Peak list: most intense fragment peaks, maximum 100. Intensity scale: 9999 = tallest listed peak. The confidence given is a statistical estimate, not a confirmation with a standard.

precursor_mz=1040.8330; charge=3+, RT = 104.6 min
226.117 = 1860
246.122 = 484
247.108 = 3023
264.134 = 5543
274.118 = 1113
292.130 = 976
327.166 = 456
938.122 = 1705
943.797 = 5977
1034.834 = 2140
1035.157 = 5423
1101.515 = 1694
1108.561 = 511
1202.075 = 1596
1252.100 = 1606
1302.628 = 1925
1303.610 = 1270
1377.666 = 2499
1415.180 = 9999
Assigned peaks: y9 = 1108.56, y12 +GPD = 1377.67, y20^2 = 1101.52, y23^2 +TTV = 1252.10, y24^2 +T = 1302.63, y26^2 +PQ = 1415.18, b2 +QY = 292.13, y11-17 = 1303.61, b2-18 = 274.12, a2 = 264.13, precursor-18^3 = 1034.83, precursor-17^3 = 1035.16, internal-PQ = 226.12, internal-PQT = 327.17
Possible identities:
* QYPQTTTVVEGHTDSVGPDAYNQKLSER | 60%
Observed mass: 3119.477 Da

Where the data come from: The sample was taken from Pseudomonas putida KT2440. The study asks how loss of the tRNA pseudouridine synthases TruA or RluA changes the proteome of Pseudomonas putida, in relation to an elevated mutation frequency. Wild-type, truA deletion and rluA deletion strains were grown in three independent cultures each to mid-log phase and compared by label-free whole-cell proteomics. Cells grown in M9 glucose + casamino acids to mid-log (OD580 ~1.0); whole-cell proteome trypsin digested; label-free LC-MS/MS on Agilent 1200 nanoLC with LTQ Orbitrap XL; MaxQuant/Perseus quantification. Recorded for this sample: strain: PaW85 (KT2440 isogenic); material: whole cells; genotype: wild type; medium: M9 glucose + casamino acids; time: mid-log phase. For digestion, trypsin was used. Acquired on LTQ Orbitrap XL.